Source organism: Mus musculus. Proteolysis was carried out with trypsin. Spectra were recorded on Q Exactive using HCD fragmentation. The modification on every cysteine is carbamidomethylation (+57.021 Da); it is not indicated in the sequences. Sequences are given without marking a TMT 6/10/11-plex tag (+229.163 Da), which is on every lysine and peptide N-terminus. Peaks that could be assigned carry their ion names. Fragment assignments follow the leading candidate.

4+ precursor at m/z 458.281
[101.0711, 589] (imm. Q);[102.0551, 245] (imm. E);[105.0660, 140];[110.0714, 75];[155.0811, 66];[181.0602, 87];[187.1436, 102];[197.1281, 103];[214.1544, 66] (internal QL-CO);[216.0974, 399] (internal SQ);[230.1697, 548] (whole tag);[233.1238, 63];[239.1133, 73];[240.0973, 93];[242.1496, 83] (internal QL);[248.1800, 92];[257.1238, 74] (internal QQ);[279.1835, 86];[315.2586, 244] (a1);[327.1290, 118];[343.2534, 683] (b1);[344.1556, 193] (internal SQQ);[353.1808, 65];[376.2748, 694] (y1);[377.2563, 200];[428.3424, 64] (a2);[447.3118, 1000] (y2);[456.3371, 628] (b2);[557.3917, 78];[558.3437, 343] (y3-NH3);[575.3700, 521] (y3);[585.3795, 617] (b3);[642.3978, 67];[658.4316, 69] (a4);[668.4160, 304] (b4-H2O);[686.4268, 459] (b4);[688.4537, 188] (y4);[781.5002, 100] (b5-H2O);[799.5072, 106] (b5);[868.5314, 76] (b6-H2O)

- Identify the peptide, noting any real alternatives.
    IIETLSQQLQAK	99%

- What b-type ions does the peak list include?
  b1, b2, b3, b4 and b5.

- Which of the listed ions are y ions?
  y1, y2, y3 and y4.

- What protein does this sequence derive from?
  Prefoldin subunit 2 (Pfdn2, O70591), residues 100 to 111.

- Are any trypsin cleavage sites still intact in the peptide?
  It has none.